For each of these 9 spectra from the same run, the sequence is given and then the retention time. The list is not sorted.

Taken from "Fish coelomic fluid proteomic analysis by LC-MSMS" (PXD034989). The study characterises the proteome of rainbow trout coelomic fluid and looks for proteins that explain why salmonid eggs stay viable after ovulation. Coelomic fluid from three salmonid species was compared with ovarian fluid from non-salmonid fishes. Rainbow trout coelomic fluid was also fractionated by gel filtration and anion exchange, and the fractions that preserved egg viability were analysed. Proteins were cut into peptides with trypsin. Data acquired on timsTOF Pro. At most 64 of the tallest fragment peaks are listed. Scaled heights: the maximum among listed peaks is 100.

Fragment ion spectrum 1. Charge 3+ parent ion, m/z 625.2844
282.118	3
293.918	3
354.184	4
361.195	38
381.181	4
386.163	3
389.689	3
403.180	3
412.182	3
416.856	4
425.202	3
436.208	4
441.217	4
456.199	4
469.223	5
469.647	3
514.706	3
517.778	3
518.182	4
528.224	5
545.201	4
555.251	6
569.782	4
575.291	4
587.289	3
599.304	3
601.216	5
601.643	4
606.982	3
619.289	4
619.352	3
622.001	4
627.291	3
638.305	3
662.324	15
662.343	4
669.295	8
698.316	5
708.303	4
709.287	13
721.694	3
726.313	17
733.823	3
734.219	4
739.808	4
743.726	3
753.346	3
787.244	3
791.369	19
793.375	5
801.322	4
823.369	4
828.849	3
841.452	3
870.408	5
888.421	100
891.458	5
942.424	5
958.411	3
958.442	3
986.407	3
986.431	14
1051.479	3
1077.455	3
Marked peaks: 361.20 y2 +WR, 575.29 y4 +VD, 662.32 y5 +S, 791.37 y6 +E, 888.42 y7 +P, 1051.48 y8 +Y, 282.12 b3 +GSH, 381.18 b4 +V, 555.25 b6 +SS, 669.30 b7 +N, 726.31 b8 +G, 823.37 b9 +P, 412.18 b9²⁺, 986.43 b10 +Y, 870.41 y7-H2O, 436.21 y7-NH3²⁺, 708.30 b8-H2O, 709.29 b8-NH3, 403.18 b9-H2O²⁺, 698.32 a8, 619.29 parent-H2O³⁺
Sequence: GSHVSSNGPYPESVDWR
ID confidence: 99%
Recorded at 38.6 min

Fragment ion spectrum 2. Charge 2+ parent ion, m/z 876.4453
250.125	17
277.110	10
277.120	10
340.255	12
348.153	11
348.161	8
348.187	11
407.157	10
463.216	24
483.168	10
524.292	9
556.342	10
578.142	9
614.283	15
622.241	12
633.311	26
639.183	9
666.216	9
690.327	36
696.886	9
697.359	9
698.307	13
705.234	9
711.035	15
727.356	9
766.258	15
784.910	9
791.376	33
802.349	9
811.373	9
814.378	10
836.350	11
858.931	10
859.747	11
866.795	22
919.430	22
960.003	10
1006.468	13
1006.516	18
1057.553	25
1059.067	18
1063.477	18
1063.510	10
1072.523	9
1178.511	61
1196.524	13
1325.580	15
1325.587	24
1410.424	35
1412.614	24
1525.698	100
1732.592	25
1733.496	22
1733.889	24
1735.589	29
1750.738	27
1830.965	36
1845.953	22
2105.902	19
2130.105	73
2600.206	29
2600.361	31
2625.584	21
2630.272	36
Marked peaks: 633.31 y5, 690.33 y6 +G, 791.38 y7 +T, 919.43 y8 +Q, 1006.47 y9 +S, 1063.48 y10 +G, 1178.51 y11 +D, 1325.59 y12 +F, 1412.61 y13 +S, 1525.70 y14 +I, 340.26 b3 +III, 698.31 y13-NH3²⁺, 811.37 y15-NH3²⁺, 556.34 b5-H2O, 407.16 internal SFDG, 463.22 internal ISFD
Sequence: IIISFDGSQTGNWTGR
ID confidence: 90%
Recorded at 69.9 min

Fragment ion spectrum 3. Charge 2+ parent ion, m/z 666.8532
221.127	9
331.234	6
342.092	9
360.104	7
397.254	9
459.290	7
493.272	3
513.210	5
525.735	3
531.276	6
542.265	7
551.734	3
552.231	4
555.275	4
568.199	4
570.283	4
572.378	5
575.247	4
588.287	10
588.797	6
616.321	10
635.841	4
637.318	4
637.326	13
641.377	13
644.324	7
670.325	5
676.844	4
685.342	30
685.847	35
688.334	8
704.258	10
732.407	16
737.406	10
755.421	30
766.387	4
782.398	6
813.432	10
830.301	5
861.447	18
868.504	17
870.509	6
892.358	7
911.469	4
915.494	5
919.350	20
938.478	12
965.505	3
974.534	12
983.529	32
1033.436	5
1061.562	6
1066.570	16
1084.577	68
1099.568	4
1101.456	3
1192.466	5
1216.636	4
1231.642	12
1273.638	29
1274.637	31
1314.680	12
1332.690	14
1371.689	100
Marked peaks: 397.25 y3 +LHK, 641.38 y5 +ML, 755.42 y6 +N, 868.50 y7 +I, 983.53 y8 +D, 1084.58 y9 +T, 1231.64 y10 +F, 616.32 y10²⁺, 1066.57 y9-H2O, 221.13 a2, 1332.69 parent
Sequence: TFTDINMLLHK
ID confidence: 99%
Recorded at 62.0 min

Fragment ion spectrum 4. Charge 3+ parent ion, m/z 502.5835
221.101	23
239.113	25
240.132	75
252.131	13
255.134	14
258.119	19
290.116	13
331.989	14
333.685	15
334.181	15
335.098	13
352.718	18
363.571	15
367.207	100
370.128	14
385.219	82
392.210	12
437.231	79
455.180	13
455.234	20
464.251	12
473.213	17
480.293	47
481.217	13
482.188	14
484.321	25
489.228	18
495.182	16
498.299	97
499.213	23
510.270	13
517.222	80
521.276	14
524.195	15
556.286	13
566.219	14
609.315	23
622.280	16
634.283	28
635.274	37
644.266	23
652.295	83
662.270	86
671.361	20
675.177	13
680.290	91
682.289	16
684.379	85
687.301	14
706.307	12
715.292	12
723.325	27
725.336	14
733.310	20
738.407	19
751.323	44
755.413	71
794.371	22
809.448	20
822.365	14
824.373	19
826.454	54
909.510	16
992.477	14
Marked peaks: 385.22 y3 +HTK, 498.30 y4 +I, 684.38 y5 +W, 755.41 y6 +A, 826.45 y7 +A, 517.22 b5, 680.29 b6 +Y, 751.32 b7 +A, 822.37 b8 +A, 367.21 y3-H2O, 480.29 y4-H2O, 333.69 y5-H2O²⁺, 334.18 y5-NH3²⁺, 240.13 b2-H2O, 499.21 b5-H2O, 662.27 b6-H2O, 733.31 b7-H2O, 489.23 a5, 652.30 a6, 723.33 a7, 794.37 a8, 221.10 internal HT-H2O, 239.11 internal HT, 437.23 internal WIH
Sequence: KEDGSYAAWIHTK
ID confidence: 99%
Recorded at 28.7 min

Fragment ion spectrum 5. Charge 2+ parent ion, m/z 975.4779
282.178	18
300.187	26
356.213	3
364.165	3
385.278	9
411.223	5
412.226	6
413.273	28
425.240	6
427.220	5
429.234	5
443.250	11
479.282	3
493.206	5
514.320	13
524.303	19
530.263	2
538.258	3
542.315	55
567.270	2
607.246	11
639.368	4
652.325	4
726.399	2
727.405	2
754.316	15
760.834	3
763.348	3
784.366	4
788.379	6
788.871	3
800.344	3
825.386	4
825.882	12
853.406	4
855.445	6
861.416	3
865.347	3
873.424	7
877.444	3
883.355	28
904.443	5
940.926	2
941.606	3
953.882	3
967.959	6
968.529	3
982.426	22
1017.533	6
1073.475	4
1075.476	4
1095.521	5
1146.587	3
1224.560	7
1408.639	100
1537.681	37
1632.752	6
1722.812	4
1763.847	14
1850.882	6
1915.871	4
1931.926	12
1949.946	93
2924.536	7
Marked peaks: 364.17 y3 +C[Carbamidomethyl]GK, 493.21 y4 +E, 607.25 y5 +N, 754.32 y6 +F, 883.36 y7 +E, 982.43 y8 +V, 1095.52 y9 +I, 1224.56 y10 +E, 1408.64 y12 +PS, 1537.68 y13 +E, 825.88 y14²⁺ +I, 1763.85 y15 +I, 1850.88 y16 +S, 300.19 b3 +VSI, 413.27 b4 +I, 542.32 b5 +E, 639.37 b6 +P, 726.40 b7 +S, 855.45 b8 +E, 968.53 b9 +I, 865.35 y7-H2O, 760.83 y13-NH3²⁺, 1632.75 y14-H2O, 873.42 y15-H2O²⁺, 282.18 b3-H2O, 524.30 b5-H2O, 385.28 a4, 514.32 a5, 1949.95 parent, 427.22 internal IEPS, 429.23 internal SEIV, 443.25 internal SIIE
Sequence: VSIIEPSEIVEFNEC[Carbamidomethyl]GK
ID confidence: 99%
Recorded at 76.6 min

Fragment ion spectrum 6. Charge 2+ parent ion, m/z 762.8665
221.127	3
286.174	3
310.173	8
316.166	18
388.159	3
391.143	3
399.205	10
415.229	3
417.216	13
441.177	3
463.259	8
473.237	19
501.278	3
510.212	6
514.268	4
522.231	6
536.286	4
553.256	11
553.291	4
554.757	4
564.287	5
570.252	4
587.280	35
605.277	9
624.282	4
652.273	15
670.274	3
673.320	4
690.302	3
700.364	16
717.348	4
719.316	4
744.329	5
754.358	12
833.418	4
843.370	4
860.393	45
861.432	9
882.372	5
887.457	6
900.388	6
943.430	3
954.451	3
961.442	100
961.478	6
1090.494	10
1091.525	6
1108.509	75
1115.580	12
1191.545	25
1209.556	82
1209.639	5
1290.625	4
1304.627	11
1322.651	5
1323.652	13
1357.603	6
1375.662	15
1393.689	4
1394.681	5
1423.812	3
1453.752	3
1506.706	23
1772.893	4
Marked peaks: 310.17 y2 +YK, 473.24 y3 +Y, 587.28 y4 +N, 700.36 y5 +I, 860.39 y6 +C[Carbamidomethyl], 961.44 y7 +T, 1108.51 y8 +F, 554.76 y8²⁺, 1209.56 y9 +T, 605.28 y9²⁺, 1322.65 y10 +L, 1393.69 y11 +A, 316.17 b3 +MAL, 417.22 b4 +T, 564.29 b5 +F, 570.25 y4-NH3, 843.37 y6-NH3, 943.43 y7-H2O, 1090.49 y8-H2O, 1191.55 y9-H2O, 1304.63 y10-H2O, 1375.66 y11-H2O, 399.21 b4-H2O, 536.29 a5, 754.36 parent-NH3²⁺, 286.17 internal ALT, 441.18 internal NYY, 1394.68 y11 iso1
Sequence: MALTFTC[Carbamidomethyl]INYYK
ID confidence: 99%
Recorded at 71.3 min

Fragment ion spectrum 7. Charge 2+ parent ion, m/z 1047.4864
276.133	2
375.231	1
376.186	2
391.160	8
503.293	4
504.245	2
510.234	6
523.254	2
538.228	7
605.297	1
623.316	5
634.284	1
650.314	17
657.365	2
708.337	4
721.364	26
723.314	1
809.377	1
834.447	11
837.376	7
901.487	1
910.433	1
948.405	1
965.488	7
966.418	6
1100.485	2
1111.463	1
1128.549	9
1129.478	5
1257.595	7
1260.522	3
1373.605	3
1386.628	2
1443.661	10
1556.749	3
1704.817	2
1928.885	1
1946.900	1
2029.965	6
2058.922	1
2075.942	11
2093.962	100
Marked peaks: 375.23 y3 +SLR, 503.29 y4 +Q, 721.36 y6 +AM[Oxidation], 834.45 y7 +I, 965.49 y8 +M, 1128.55 y9 +Y, 1257.60 y10 +E, 1386.63 y11 +E, 1443.66 y12 +G, 1556.75 y13 +L, 1946.90 y16 +QDF, 276.13 b2 +FQ, 391.16 b3 +D, 538.23 b4 +F, 708.34 b6 +LG, 837.38 b7 +E, 966.42 b8 +E, 1129.48 b9 +Y, 1260.52 b10 +M, 1373.61 b11 +I, 657.37 y6-CH4SO, 901.49 y8-CH4SO, 1928.89 y16-H2O, 634.28 b5-NH3, 948.41 b8-H2O, 1111.46 b9-H2O, 510.23 a4, 809.38 a7, 2093.96 parent, 376.19 internal DFL, 504.25 internal QDFL
Sequence: FQDFLGEEYMIAM[Oxidation]QSLR
ID confidence: 99%
Recorded at 90.7 min

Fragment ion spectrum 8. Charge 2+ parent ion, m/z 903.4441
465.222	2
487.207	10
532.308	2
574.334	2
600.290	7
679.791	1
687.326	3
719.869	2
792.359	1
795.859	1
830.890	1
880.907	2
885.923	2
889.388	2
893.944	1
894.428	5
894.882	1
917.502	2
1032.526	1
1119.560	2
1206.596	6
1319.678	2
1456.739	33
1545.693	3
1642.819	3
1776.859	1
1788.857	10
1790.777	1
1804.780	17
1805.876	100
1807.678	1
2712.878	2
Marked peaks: 532.31 y5, 917.50 y9, 1032.53 y10 +D, 1119.56 y11 +S, 1206.60 y12 +S, 1319.68 y13 +L, 1456.74 y14 +H, 1642.82 y15 +W, 487.21 b3 +YWH, 600.29 b4 +L, 687.33 b5 +S, 889.39 b7 +SD, 719.87 y14-H2O²⁺, 894.43 parent-H2O²⁺, 1805.88 parent
Sequence: YWHLSSDGNTLSQGIK
ID confidence: 99%
Recorded at 50.4 min

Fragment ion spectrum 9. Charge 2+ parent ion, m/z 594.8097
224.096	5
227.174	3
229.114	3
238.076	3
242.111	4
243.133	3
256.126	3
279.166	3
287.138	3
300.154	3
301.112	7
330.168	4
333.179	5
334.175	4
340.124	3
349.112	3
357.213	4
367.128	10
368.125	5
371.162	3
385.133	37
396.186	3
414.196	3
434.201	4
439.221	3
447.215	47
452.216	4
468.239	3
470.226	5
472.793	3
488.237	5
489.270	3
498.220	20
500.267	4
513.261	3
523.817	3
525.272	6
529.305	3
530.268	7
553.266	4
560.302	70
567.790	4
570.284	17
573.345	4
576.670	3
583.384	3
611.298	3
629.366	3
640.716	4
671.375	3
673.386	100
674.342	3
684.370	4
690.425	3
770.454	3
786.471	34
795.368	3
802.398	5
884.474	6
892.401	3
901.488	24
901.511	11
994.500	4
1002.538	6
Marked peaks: 333.18 y3 +GEK, 447.22 y4 +N, 560.30 y5 +L, 673.39 y6 +L, 786.47 y7 +L, 901.49 y8 +D, 1002.54 y9 +T, 884.47 y8-NH3, 385.13 b4-H2O, 498.22 b5-H2O, 611.30 b6-H2O, 227.17 internal LL, 301.11 internal NGE, 414.20 internal LNGE
Sequence: EGTDLLLNGEK
ID confidence: 99%
Recorded at 39.6 min